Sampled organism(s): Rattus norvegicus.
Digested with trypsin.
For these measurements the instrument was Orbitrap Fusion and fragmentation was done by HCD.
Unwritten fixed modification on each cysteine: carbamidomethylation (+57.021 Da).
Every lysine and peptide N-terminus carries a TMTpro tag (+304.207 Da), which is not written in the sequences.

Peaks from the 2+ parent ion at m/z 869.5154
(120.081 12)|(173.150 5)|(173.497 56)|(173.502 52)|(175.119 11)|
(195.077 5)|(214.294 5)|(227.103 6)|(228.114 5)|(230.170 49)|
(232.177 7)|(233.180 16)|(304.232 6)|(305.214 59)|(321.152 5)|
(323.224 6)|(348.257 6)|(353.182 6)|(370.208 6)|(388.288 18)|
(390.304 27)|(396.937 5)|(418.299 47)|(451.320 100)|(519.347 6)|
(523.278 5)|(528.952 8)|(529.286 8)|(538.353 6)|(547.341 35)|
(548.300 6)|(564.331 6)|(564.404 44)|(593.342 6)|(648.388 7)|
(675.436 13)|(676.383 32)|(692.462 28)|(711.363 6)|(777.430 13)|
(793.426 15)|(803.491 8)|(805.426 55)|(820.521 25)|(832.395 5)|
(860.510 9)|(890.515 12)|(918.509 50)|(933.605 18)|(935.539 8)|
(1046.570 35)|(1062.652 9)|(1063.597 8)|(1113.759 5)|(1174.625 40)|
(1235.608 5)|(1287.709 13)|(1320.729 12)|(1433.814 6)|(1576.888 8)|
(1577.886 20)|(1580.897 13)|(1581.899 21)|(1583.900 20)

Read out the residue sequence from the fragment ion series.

At charge 2+, a precursor m/z of 869.5154 gives a neutral mass of 1737.016 Da.

y series, read from the C-terminus, beginning at water plus a proton (19.018):
y1 451.320: +432.302 = K(+304.21)
y2 564.404: +113.084 = L/I
y3 692.462: +128.058 = Q
y4 820.521: +128.059 = Q
y5 933.605: +113.084 = L/I
y6 1062.652: +129.047 = E
y8 1320.729: +258.077 = maybe E + E
The last y ion falls 417.29 short of MH+, which corresponds to L/I with the terminal +304.21

Stepping through the b ions from the N-terminus, beginning from a proton (1.007):
b1 418.299: +417.292 = L/I with the terminal +304.21
b2 547.341: +129.042 = E
b3 676.383: +129.042 = E
b4 805.426: +129.043 = E
b5 918.509: +113.083 = L/I
b6 1046.570: +128.061 = Q
b7 1174.625: +128.055 = Q
b8 1287.709: +113.084 = L/I
From: last b ion; to: whole peptide (MH+ - H2O); difference: 432.30 = K(+304.21)

Peptide matched to the spectrum: LEEELQQLK, computed mass 1737.017 Da. The ladders do not distinguish L from I.

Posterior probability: 99%
Assignments:
  451.320 y1
  564.404 y2
  692.462 y3
  820.521 y4
  933.605 y5
  1062.652 y6
  1320.729 y8
  418.299 b1
  547.341 b2
  676.383 b3
  805.426 b4
  918.509 b5
  1046.570 b6
  1174.625 b7
  1287.709 b8
  675.436 y3-NH3
  803.491 y4-NH3
  390.304 a1
  519.347 a2
  648.388 a3
  777.430 a4
  890.515 a5
  860.510 p-H2O^2
  370.208 internal LQQ
  305.214 cleaved tag